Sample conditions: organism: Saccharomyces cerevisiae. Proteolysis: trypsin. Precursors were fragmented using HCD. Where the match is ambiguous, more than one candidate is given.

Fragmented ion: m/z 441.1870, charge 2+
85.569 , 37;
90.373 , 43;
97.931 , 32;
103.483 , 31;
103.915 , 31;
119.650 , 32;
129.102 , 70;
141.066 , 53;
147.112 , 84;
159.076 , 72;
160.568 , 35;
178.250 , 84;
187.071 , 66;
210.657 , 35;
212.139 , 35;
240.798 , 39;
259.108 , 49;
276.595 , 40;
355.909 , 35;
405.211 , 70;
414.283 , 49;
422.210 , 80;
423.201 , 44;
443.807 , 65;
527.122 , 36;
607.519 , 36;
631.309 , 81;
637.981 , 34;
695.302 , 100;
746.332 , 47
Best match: ADDTM(ox)NAK - 90%
Monoisotopic mass: 880.3596 Da | Mass error: -0.2 ppm | Share of listed intensity explained: 34% | Bonds covered: 2 of 7 | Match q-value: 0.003 | Precursor neutral mass: 880.359 Da | Order not fixed by the main ion series: A1-D2, D3-A7
Matched peaks: 129.102 is y1-18; 147.112 is y1; 159.076 is a2; 187.071 is b2; 631.309 is y6-64; 695.302 is y6; 746.332 is y7-64